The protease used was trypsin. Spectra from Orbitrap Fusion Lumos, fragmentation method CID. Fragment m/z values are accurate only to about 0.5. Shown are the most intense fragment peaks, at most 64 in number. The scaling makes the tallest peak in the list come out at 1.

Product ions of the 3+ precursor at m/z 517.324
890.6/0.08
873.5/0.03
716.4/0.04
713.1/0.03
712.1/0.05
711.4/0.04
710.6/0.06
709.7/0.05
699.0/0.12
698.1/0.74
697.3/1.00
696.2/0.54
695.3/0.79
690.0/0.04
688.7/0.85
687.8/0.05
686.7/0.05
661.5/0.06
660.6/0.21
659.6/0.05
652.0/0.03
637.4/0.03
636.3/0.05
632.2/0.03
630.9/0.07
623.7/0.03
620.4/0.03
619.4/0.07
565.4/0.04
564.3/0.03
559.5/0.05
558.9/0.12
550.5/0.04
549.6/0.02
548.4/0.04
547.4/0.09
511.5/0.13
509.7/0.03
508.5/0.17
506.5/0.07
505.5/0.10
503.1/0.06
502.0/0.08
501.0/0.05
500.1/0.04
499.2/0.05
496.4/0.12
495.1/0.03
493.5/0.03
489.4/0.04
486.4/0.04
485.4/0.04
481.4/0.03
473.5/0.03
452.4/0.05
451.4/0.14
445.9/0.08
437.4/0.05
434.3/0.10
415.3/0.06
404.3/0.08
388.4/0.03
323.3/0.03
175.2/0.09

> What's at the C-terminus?
R, that is, arginine.

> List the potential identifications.
[TMTpro]-ELLPAK[TMTpro]DR [0.95]

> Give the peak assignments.
175.2 is y1, 434.3 is b1, 445.9 is y5^2, 511.5 is precursor-H2O^3, 547.4 is b2, 548.4 is b2 iso1, 558.9 is y7^2, 660.6 is b3, 661.5 is b3 iso1, 688.7 is b7^2, 890.6 is y5

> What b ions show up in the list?
b1, b2, b3 and b7.

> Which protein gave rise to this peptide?
Fibrinogen alpha chain (Fga, Q7TQ70), residues 215 to 222.

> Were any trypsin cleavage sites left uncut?
1, C-terminal to K6.

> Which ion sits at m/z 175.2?
The ion y1 gives the peak at m/z 175.2; it corresponds to the last residue (R), charge 1+.